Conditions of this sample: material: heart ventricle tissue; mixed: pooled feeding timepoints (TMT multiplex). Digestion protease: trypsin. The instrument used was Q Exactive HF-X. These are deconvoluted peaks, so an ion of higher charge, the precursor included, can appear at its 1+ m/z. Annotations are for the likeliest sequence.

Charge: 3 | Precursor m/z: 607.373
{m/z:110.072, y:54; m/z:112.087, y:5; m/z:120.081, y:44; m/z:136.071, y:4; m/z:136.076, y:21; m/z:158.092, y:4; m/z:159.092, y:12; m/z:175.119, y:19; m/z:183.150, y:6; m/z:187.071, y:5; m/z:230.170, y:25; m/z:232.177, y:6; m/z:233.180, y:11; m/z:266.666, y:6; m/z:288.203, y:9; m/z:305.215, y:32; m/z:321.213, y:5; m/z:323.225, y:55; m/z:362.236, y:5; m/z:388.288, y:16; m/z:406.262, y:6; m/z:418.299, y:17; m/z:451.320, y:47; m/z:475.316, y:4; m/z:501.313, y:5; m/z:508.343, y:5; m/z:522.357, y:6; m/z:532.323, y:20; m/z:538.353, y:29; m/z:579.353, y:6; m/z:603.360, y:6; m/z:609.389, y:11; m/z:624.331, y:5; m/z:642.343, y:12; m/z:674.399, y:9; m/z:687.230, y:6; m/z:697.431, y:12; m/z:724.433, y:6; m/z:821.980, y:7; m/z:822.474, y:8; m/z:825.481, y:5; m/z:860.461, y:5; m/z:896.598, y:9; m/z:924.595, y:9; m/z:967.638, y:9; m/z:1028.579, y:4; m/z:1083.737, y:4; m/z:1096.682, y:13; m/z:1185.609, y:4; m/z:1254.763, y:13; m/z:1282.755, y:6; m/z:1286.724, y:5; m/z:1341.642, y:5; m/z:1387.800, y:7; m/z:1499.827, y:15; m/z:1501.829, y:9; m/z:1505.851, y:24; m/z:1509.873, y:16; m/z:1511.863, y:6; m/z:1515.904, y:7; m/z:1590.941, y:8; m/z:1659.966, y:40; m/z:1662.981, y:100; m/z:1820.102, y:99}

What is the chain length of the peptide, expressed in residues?
11 residues long.

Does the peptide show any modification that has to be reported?
Yes. Mods: a TMTpro tag on the N-terminus and a TMTpro tag on K11.

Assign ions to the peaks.
451.320 → y1 +K(+304.21)
538.353 → y2 +S
724.433 → y3 +W
825.481 → y4 +T
603.360 → y8^2
362.236 → b1 +(+304.21)-G
406.262 → b5^2
924.595 → b6 +I
1096.682 → b8 +AT
1282.755 → b9 +W
501.313 → b2-NH3
697.431 → b4-NH3
896.598 → a6
1254.763 → a9
1820.102 → prec
112.087 → R-NH3 immonium
159.092 → W immonium
305.215 → whole tag

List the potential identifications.
(+304.21)-GRPVPIATWSK(+304.21)
Posterior probability: 99%
Lower-ranked matches: none

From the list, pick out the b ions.
b1, b5, b6, b8 and b9.